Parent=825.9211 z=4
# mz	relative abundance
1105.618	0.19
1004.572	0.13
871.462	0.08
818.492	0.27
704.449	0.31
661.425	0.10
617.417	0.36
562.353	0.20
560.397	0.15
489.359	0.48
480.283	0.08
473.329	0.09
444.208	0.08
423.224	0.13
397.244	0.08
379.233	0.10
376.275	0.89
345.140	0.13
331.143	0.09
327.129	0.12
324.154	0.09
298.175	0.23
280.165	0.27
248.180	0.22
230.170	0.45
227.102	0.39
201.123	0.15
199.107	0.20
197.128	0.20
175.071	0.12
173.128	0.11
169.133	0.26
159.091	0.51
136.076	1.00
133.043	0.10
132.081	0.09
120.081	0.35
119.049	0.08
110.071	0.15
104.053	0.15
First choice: SSSTVTLGC[+57.0215]LVSSYMPEPVTVTWNSGALK[+229.1629] (0.90)
PTMs: carbamidomethylation on C9 and a TMT 6/10/11-plex tag on K29
Formula: C142[13C]4H235N34[15N]O47S2
Calculated mass: 3299.6621 Da
Mass error: -2.0 ppm
Explained intensity: 82%
Bonds covered: 9 of 28
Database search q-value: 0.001
Neutral mass: 3299.655 Da
Ion assignments:
- 376.28: y1 +K[+229.1629]
- 489.36: y2 +L
- 560.40: y3 +A
- 617.42: y4 +G
- 704.45: y5 +S
- 818.49: y6 +N
- 1004.57: y7 +W
- 1105.62: y8 +T
- 175.07: b2 +SS
- 345.14: b4-18
- 444.21: b5-18
- 169.13: internal PV-28
- 173.13: internal TV-28
- 197.13: internal PV
- 199.11: internal PE-28
- 201.12: internal TV
- 227.10: internal PE
- 280.17: internal PVT-18
- 298.18: internal PVT
- 324.15: internal PEP
- 331.14: internal LGC[+57.0215]
- 397.24: internal PVTV
- 423.22: internal PEPV
- 104.05: immonium M
- 133.04: immonium C(cam)
- 136.08: immonium Y
- 159.09: immonium W
- 230.17: whole tag

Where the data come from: Sample origin: Bos taurus. Recorded for this sample: material: serum. Enzymatic digestion was performed using trypsin. Spectra were acquired on Q Exactive.